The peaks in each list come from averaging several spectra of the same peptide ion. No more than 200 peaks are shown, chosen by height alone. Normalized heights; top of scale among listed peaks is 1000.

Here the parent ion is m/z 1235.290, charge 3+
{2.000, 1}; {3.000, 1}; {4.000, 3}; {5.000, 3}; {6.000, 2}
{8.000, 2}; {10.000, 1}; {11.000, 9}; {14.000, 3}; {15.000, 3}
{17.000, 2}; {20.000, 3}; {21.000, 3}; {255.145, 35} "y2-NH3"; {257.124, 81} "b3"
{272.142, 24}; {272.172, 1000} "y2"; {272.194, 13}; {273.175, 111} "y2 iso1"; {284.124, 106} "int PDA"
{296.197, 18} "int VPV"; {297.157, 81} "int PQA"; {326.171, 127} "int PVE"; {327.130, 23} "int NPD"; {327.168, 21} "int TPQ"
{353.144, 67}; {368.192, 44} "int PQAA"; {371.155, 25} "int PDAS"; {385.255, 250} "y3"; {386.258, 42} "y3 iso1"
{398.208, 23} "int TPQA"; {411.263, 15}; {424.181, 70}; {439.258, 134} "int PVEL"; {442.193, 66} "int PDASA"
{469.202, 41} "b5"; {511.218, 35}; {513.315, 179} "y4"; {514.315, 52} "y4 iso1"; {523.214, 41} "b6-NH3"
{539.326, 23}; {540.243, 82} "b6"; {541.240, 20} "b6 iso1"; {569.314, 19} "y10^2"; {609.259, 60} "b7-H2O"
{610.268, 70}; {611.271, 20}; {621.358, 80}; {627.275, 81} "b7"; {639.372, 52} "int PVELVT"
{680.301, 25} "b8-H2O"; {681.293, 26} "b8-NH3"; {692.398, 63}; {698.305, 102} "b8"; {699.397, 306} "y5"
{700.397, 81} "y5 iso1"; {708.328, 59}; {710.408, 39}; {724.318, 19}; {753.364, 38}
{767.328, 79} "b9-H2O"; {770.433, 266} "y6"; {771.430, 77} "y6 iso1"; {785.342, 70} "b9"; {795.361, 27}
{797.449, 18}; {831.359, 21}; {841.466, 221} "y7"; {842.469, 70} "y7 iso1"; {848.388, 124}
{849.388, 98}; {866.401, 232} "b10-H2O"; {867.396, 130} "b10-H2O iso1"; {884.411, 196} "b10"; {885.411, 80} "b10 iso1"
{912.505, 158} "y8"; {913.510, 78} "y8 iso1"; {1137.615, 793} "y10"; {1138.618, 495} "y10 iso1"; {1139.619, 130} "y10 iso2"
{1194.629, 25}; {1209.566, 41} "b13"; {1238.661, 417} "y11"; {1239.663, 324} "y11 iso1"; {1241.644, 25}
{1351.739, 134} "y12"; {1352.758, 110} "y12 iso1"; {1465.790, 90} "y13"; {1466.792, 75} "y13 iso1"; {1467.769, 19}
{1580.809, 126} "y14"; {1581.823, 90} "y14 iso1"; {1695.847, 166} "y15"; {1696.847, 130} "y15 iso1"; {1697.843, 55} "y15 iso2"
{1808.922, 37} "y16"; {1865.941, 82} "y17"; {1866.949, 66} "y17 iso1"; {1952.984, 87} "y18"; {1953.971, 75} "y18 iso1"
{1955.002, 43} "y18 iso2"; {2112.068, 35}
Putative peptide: AANPDASASVPVELVTASASGLDN(deam)NITPQAAAWQIPR
Chance of being right: 90%
Lower-ranked matches: AANPDASASVPVELVTASASGLDNN(deam)ITPQAAAWQIPR, 10%
Modifications: deamidation on N24; Formula: C160H255N45O56; Monoisotopic mass: 3702.8489 Da; Explained intensity: 89%; Residues the ladder does not order: A1-N3, P4-D5, P11-E13, L14-A19, P28-Q29, P36-R37

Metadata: Sample species: Escherichia coli. Fragmentation used: HCD.